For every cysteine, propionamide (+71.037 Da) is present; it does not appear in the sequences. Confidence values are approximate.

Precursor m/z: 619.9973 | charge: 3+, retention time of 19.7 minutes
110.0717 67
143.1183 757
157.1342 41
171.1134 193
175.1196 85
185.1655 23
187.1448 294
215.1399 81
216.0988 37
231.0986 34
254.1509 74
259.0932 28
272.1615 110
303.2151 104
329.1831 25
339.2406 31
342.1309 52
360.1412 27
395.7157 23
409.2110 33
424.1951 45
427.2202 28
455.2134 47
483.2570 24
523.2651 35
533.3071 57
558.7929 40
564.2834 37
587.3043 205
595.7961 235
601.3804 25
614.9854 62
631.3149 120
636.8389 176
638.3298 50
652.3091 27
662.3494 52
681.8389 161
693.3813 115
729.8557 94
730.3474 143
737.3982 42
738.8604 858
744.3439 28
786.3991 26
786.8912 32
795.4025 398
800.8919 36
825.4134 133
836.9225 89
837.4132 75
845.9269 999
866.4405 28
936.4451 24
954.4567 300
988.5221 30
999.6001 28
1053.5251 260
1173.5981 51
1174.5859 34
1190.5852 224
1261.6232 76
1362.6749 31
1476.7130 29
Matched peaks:
mz,ion
175.1196,y1
231.0986,a2
259.0932,b2
342.1309,b3-H2O
360.1412,b3
455.2134,b4-H2O
558.7929,y11++
587.3043,y12++
601.3804,y5
636.8389,y13++
693.3813,y14++
988.5221,y9
1173.5981,y12
Best match: EETIIVGGAGSQDKINAR (90%)
PTMs: none
Chemical formula: C77H132N24O29
Calculated monoisotopic mass: 1856.9592 Da
Intensity explained: 12%
Bond coverage: 9 of 17
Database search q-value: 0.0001
Order not fixed by the main ion series: G8-A9, G10-D13, K14-A17
Apparently also in the isolation window: GITINTAHVEYETEKR (3+, m/z 620.99): b2 171.1134, b3 272.1615, y2 303.2151, y4 533.3071, y5 662.3494, y6 825.4134, y7 954.4567, y8 1053.5251, y9 1190.5852, y10 1261.6232, y11 1362.6749, y12 1476.7130

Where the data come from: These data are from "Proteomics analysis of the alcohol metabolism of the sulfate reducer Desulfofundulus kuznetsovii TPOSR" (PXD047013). The sample originates from Desulfofundulus sp. TPOSR. Experimental condition: strain: TPOSR (DSM 110707); genome: GCF_011393055.1; material: cells; treatment: lactate (20 mM) as electron donor; time: mid-exponential phase. enzyme=trypsin. The instrument in this experiment was Orbitrap Exploris 480; ions were fragmented by HCD.